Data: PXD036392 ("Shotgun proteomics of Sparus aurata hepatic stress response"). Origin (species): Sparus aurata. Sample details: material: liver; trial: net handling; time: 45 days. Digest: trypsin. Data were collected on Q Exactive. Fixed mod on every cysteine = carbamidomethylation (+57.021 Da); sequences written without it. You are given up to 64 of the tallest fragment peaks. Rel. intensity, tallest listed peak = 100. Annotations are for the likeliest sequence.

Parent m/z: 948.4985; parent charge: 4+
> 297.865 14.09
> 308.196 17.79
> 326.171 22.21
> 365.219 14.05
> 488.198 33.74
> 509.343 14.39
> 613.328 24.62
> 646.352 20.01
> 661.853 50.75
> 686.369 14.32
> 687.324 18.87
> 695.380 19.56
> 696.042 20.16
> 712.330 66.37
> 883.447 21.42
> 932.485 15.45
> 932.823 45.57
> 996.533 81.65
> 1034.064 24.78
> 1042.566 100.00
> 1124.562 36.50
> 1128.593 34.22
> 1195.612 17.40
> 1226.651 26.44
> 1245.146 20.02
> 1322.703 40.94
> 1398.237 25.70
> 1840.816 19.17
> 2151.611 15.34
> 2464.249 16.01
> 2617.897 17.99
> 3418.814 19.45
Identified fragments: 308.196 is int IPP | 326.171 is y9+++ | 365.219 is y3+ | 488.198 is int PSSTD | 687.324 is b7+ | 695.380 is y19+++ | 883.447 is b9+ | 932.485 is y26+++ | 932.823 is y26+++ 13C | 996.533 is b10+ | 1034.064 is y19-NH3++ | 1042.566 is y19++ | 1128.593 is y21++ | 1398.237 is y26++
Plausible peptides:
1. AKPSSTDPVIPPITMGDPPIGFRDVLLRDGPEGFAK [toss-up, 60%]
2. other [toss-up, 40%]
Neutral mass: 3789.965 Da